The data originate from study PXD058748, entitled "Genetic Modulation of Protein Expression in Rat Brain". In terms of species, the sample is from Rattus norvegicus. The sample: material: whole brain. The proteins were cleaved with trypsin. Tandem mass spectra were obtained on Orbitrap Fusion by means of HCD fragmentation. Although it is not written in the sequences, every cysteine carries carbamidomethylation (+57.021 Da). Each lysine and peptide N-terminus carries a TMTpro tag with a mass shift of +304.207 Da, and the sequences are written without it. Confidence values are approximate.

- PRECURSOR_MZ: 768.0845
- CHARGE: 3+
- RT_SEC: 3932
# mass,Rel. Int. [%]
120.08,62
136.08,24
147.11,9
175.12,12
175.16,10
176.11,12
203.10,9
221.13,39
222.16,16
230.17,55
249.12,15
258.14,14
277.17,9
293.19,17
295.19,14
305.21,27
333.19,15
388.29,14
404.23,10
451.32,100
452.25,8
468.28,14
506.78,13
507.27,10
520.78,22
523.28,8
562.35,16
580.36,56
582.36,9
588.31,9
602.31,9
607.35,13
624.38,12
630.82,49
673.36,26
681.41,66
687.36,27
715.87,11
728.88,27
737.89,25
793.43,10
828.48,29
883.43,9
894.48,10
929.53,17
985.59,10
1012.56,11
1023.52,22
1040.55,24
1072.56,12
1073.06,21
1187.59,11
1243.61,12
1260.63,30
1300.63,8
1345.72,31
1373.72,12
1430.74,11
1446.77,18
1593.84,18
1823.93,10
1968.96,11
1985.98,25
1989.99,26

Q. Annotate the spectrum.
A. 451.32 = y(1) +K; 580.36 = y(2) +E; 681.41 = y(3) +T; 828.48 = y(4) +F; 929.53 = y(5) +T; 468.28 = b(1) +Y; 624.38 = b(2) +R; 1040.55 = b(5) +WTE; 520.78 = b(5)²⁺; 602.31 = b(6)²⁺ +Y; 1260.63 = b(7) +G; 630.82 = b(7)²⁺; 1373.72 = b(8) +L; 687.36 = b(8)²⁺; 737.89 = b(9)²⁺ +T; 562.35 = y(2)-H2O; 607.35 = b(2)-NH3; 793.43 = b(3)-NH3; 894.48 = b(4)-NH3; 1023.52 = b(5)-NH3; 1243.61 = b(7)-NH3; 728.88 = b(9)-H2O²⁺; 1012.56 = a(5); 1345.72 = a(8); 221.13 = int(TF-CO); 249.12 = int(TF); 120.08 = immonium F; 136.08 = immonium Y; 305.21 = tag ion

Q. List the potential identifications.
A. YRWTEYGLTFTEK
Confidence in the match: secure